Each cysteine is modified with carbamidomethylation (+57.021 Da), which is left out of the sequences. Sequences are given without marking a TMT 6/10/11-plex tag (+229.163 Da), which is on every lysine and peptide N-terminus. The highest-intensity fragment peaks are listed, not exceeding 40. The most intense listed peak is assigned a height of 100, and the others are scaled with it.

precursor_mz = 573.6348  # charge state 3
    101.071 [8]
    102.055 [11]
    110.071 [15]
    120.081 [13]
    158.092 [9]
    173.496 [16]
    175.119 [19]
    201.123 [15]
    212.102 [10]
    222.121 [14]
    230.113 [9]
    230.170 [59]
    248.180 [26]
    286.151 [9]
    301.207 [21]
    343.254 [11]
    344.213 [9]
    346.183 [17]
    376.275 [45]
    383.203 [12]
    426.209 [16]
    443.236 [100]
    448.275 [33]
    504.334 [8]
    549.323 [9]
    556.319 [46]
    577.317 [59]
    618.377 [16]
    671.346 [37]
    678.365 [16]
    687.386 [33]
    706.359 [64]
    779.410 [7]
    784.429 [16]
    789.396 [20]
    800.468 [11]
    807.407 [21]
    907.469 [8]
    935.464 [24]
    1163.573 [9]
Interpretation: AFEETQIDIPGGGR
Estimated probability: 99%
Calculated mass: 1717.8838 Da; Error: -0.7 ppm; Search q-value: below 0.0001; Observed mass: 1717.883 Da
Identified fragments: {"101.071": "Q immonium", "102.055": "E immonium", "120.081": "F immonium", "158.092": "y1-17", "175.119": "y1", "212.102": "internal-PGG", "222.121": "y5^2", "230.113": "internal-TQ", "230.170": "whole tag", "301.207": "b1", "346.183": "y4", "426.209": "y5-17", "443.236": "y5", "448.275": "b2", "549.323": "a3", "556.319": "y6", "577.317": "b3", "671.346": "y7", "678.365": "a4", "706.359": "b4", "779.410": "a5", "784.429": "y8", "789.396": "b5-18", "807.407": "b5", "907.469": "a6", "935.464": "b6", "1163.573": "b8"}

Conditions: organism=Sus scrofa domesticus. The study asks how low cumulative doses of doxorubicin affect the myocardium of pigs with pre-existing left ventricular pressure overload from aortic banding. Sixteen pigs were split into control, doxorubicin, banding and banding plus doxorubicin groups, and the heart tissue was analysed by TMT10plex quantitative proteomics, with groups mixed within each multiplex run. Myocardial proteins were digested with trypsin on 30K filters and labelled with TMT10plex. Peptides were separated on a 50 cm C18 nano-column with a 300 min gradient and analysed on an Orbitrap Fusion by DDA with HCD fragmentation. The sample: strain: Large White; material: myocardial tissue. Digested with trypsin. Fragmentation was carried out by HCD, with Orbitrap Fusion as the instrument.